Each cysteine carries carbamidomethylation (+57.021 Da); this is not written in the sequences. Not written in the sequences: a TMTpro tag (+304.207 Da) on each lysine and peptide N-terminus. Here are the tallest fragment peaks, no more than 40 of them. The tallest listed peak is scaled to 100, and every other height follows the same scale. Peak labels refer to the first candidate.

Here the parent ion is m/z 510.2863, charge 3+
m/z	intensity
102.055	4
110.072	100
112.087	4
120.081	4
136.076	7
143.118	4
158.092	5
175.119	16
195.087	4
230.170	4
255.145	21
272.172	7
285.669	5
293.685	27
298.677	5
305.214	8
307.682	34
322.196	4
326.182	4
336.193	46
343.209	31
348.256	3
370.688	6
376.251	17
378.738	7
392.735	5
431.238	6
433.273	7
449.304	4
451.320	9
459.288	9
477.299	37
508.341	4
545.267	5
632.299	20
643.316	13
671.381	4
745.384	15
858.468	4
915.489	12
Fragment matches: 175.119 y1, 272.172 y2, 343.209 y3, 545.267 y5, 632.299 y6, 745.384 y7, 858.468 y8, 915.489 y9, 376.251 b1, 477.299 b2, 307.682 b3^2, 671.381 b4, 336.193 b4^2, 392.735 b5^2, 158.092 y1-17, 255.145 y2-17, 326.182 y3-17, 459.288 b2-18, 298.677 b3-18^2, 348.256 a1, 449.304 a2, 195.087 internal HG, 110.072 H immonium, 112.087 R-17 immonium, 305.214 intact tag
Match: ATHGLLSSDAPR
Chance of being right: 99%
Alternative assignments: -
Formula: C59[13C]7H110N18[15N]2O21
Theoretical neutral mass: 1527.8330 Da
Mass error: +2.7 ppm
Source protein: Phosphoribosyl pyrophosphate synthase-associated protein 2 (PRPSAP2, O60256)
Position in protein: 297-308
Neutral mass: 1527.837 Da
Peptide ends: one end was not made by the enzyme

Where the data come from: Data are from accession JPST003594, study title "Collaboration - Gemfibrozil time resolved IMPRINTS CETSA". Species of origin: Homo sapiens. Time-resolved IMPRINTS-CETSA (thermal shift proteomics) study of PC3 prostate cancer cells treated with 1 mM gemfibrozil, to find proteins whose thermal stability changes over time after treatment. DMSO control and four treatment times (30 min, 2 h, 6 h, 12 h) in three biological replicates were TMT16-multiplexed per heating temperature and fractionated before LC-MS. Sample details: strain: PC3; fraction: 8. Protease used: trypsin. MS2 spectra: HCD, acquired on Q Exactive.